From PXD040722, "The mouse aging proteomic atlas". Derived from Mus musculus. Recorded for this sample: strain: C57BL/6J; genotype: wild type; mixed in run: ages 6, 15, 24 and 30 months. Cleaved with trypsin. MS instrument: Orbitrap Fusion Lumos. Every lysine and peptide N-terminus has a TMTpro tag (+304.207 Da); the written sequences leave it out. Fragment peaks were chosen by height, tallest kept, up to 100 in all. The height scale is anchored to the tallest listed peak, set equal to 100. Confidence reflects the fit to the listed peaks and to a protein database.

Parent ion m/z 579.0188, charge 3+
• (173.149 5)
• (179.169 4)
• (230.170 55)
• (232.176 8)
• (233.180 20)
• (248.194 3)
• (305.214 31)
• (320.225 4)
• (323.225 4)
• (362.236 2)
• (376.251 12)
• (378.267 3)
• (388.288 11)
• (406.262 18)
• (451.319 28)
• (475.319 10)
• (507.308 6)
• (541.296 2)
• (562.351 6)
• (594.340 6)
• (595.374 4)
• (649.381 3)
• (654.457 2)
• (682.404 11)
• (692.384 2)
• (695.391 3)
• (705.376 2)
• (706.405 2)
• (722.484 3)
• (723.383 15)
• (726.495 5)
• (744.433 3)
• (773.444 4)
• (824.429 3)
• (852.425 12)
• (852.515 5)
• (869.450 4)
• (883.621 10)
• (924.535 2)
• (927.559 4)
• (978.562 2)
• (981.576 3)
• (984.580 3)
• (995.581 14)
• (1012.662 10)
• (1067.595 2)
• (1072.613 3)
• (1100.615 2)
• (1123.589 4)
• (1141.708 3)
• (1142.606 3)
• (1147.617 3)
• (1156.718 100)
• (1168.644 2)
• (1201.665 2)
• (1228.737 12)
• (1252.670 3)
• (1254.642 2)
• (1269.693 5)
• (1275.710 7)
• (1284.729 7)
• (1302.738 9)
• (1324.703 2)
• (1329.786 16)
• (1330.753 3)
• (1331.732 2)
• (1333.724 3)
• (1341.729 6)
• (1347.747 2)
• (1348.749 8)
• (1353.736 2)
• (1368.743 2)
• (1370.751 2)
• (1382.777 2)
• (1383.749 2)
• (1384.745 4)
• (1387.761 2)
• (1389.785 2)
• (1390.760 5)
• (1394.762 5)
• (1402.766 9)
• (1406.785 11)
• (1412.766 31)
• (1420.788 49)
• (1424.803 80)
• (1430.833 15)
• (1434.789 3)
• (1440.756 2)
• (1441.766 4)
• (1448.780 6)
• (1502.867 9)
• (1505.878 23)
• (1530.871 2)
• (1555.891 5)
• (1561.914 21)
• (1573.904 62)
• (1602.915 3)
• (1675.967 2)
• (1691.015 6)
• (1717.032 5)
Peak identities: 305.214 (tag ion), 378.267 (a1), 406.262 (b1), 451.319 (y1), 507.308 (b2), 562.351 (y4-H2O 2+), 594.340 (b3), 695.391 (a4), 705.376 (b4-H2O), 723.383 (b4), 824.429 (a5), 852.425 (b5), 883.621 (y2), 1012.662 (y3), 1141.708 (y4), 1228.737 (y5), 1284.729 (b6), 1329.786 (y6)
Hits: {"TTSEEKK": "confident"}
Modified residues: only the fixed ones | Molecular formula: C57[13C]21H134N12[15N]6O24 | Calculated mass: 1734.0345 Da | Precursor mass error: +0.0 ppm | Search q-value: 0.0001 | Measured neutral mass: 1734.035 Da | Residues the ladder does not order: none